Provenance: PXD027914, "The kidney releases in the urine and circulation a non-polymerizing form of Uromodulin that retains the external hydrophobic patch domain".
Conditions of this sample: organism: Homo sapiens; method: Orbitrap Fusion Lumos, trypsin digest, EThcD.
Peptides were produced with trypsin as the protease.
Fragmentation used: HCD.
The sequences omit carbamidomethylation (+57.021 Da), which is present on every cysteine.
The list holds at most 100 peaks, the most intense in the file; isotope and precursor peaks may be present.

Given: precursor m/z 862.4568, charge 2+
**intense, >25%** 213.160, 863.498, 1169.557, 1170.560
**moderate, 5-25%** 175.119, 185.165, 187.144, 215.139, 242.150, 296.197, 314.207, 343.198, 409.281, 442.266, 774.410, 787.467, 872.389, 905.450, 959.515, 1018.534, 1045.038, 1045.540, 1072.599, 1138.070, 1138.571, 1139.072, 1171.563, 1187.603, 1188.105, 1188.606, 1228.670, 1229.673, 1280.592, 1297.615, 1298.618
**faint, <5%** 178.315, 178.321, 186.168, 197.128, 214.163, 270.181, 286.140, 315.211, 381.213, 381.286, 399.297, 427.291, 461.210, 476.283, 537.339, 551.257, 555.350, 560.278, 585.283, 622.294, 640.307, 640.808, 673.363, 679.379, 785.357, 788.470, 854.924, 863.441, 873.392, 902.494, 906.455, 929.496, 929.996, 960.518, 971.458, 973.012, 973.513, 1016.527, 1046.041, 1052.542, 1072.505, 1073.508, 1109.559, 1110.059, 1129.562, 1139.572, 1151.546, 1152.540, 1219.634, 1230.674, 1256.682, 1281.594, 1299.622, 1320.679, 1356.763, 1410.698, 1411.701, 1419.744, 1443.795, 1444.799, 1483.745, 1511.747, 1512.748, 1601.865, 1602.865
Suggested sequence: VITLQPTVSYAFNDR, probability 99%
Mods: none
Theoretical neutral mass: 1722.8941 Da
Intensity explained: 57%
Observed mass: 1722.899 Da
Order not shown by the fragments: V1-I2, F12-D14
What each peak is: y1+ at 175.119, a2+ at 185.165, a2+ M+1 at 186.168, int. IT-CO at 187.144, int. IT-H2O at 197.128, b2+ at 213.160, b2+ M+1 at 214.163, int. IT at 215.139, int. LQ at 242.150, b3-H2O+ at 296.197, b3+ at 314.207, b3+ M+1 at 315.211, int. TLQ at 343.198, a4+ at 399.297, b4-H2O+ at 409.281, b4+ at 427.291, b5-H2O+ at 537.339, y4+ at 551.257, b5+ at 555.350, y10++ at 585.283, y5+ at 622.294, y11-H2O++ at 640.307, y11-H2O++ M+1 at 640.808, y6+ at 785.357, y7+ at 872.389, y7+ M+1 at 873.392, y8+ at 971.458, y9+ at 1072.505, y9+ M+1 at 1073.508, y10-H2O+ at 1151.546, y10-NH3+ at 1152.540, y10+ at 1169.557, y10+ M+1 at 1170.560, y10+ M+2 at 1171.563, y11-NH3+ at 1280.592, y11-NH3+ M+1 at 1281.594, y11+ at 1297.615, y11+ M+1 at 1298.618, y11+ M+2 at 1299.622, y12+ at 1410.698, y12+ M+1 at 1411.701, y13+ at 1511.747, y13+ M+1 at 1512.748
Probably co-isolated: VLVGEGSSGQASASKPILMTLVGNDR, charge 3, m/z 862.79; its peaks: y4+ at 461.210, y5+ at 560.278, y6+ at 673.363, y7+ at 774.410, y8+ at 905.450, y9+ at 1018.534, y11+ at 1228.670, y12+ at 1356.763, y13+ at 1443.795, y15+ at 1601.865